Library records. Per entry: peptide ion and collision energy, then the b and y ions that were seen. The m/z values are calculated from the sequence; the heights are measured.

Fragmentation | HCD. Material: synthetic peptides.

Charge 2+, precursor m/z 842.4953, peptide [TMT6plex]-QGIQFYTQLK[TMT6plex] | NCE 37
358.229	759	b(1)
376.276	999	y(1)
415.250	829	b(2)
489.360	539	y(2)
528.334	759	b(3)
617.418	350	y(3)
656.393	969	b(4)
718.466	549	y(4)
803.461	579	b(5)
881.529	420	y(5)
966.525	390	b(6)
1028.598	350	y(6)
1067.572	220	b(7)
1156.656	290	y(7)
1195.631	260	b(8)
1269.740	60	y(8)
1308.715	150	b(9)
1326.762	270	y(9)

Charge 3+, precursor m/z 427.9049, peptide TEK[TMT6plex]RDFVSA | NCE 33
177.087	480	y(2)
231.098	30	b(2)
372.732	30	b(4)++
430.245	999	b(5)++
503.780	929	b(6)++
526.309	40	y(7)++
553.314	549	b(7)++
596.830	270	b(8)++
1006.552	30	b(6)

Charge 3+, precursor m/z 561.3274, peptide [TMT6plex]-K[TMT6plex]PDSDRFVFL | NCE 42
132.102	150	y(1)
279.170	350	y(2)
294.218	659	b(1)++
342.744	20	b(2)++
400.258	999	b(3)++
443.774	130	b(4)++
501.287	649	b(5)++
579.338	60	b(6)++
587.428	130	b(1)
652.872	30	b(7)++
681.408	260	y(5)
702.406	30	b(8)++
796.435	20	y(6)
799.508	20	b(3)
883.467	360	y(7)
998.494	40	y(8)
1001.567	20	b(5)
1095.547	390	y(9)

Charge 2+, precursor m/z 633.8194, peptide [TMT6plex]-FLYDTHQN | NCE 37
133.061	30	y(1)
261.119	130	y(2)
377.239	210	b(1)
398.178	90	y(3)
490.323	210	b(2)
499.226	80	y(4)
503.763	60	b(6)++
567.793	100	b(7)++
653.386	140	b(3)
768.413	999	b(4)
869.461	639	b(5)
1006.520	50	b(6)

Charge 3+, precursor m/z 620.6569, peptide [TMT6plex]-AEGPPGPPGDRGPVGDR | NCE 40
175.119	999	y(1)
301.207	180	b(1)
347.167	30	y(3)
378.709	240	y(7)++
430.250	280	b(2)
487.271	729	b(3)
543.289	80	y(5)
561.786	70	y(11)++
584.324	150	b(4)
590.297	40	y(12)++
600.310	200	y(6)
630.830	60	b(11)++
638.823	50	y(13)++
659.341	40	b(12)++
681.377	60	b(5)
687.350	110	y(14)++
715.860	260	y(15)++
738.398	539	b(6)
756.411	30	y(7)
780.382	60	y(16)++
843.426	270	b(16)++
1104.552	50	b(10)

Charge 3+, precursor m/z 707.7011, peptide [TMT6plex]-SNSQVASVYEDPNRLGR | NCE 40
175.119	130	y(1)
232.140	40	y(2)
251.166	10	y(4)++
308.188	20	y(5)++
317.202	50	b(1)
345.224	80	y(3)
356.714	999	y(6)++
414.228	30	y(7)++
431.245	100	b(2)
518.277	130	b(3)
560.281	10	y(9)++
646.336	480	b(4)
712.421	220	y(6)
745.404	180	b(5)
816.441	140	b(6)
827.448	20	y(7)
903.473	140	b(7)
973.992	20	b(16)++
1002.542	40	b(8)
1119.554	20	y(9)
1165.605	10	b(9)
1409.675	40	b(11)

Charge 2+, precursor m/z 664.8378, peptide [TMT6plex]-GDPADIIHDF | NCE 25
166.086	80	y(1)
402.219	450	b(2)
418.172	819	y(3)
524.785	829	b(8)++
531.256	140	y(4)
582.298	999	b(9)++
644.340	150	y(5)
685.335	410	b(5)
798.419	420	b(6)
911.504	939	b(7)
927.457	160	y(8)

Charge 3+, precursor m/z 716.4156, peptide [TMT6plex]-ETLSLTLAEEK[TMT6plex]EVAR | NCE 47
175.119	999	y(1)
246.156	190	y(2)
345.224	400	y(3)
359.213	879	b(1)
460.260	839	b(2)
474.267	130	y(4)
480.787	60	y(6)++
573.345	569	b(3)
660.377	979	b(4)
773.461	270	b(5)
831.525	140	y(5)
837.490	30	b(11)++
874.508	250	b(6)
960.568	80	y(6)
987.592	30	b(7)
1058.630	50	b(8)
1089.610	70	y(7)
1160.647	90	y(8)
1273.731	70	y(9)
1374.779	60	y(10)
1574.895	40	y(12)